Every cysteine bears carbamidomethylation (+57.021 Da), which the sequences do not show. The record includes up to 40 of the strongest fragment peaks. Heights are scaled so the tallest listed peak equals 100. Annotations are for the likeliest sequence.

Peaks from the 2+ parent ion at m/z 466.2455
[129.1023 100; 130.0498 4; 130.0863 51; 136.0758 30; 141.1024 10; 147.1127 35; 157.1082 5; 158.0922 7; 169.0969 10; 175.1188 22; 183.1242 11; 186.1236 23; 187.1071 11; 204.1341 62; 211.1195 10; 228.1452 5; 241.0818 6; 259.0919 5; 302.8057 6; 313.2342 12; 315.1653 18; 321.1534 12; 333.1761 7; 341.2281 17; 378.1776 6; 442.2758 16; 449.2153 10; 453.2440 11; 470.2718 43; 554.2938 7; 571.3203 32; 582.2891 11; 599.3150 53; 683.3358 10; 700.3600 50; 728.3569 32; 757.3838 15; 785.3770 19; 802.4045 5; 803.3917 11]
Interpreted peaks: y1 +K = 147.11 | y2 +G = 204.13 | y3 +E = 333.18 | b2 +RA = 228.15 | b3 +I = 341.23 | b4 +E = 470.27 | b5 +E = 599.32 | b6 +E = 728.36 | b7 +G = 785.38 | y1-H2O = 129.10 | y1-NH3 = 130.09 | y2-H2O = 186.12 | y2-NH3 = 187.11 | y3-H2O = 315.17 | b2-NH3 = 211.12 | b4-NH3 = 453.24 | b5-NH3 = 582.29 | a3 = 313.23 | a4 = 442.28 | a5 = 571.32 | a6 = 700.36 | a7 = 757.38 | int(EE-H2O) = 241.08 | int(EE) = 259.09
Peptide: RAIEEEGK (firm)
PTMs: none
Formula: C38H66N12O15
Precursor error: -0.7 ppm
Intensity explained: 79%
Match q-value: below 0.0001
Species: Proteus mirabilis
Stretches of unproven order: R1-A2

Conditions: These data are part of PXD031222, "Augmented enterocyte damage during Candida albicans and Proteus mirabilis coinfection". Species in the dataset: Candida albicans and Proteus mirabilis HI4320. The sample: strain: HI4320; medium: KBM cell culture medium; treatment: none (unconditioned medium); time: 5 h. The digesting enzyme was trypsin. Instrument: Q Exactive HF.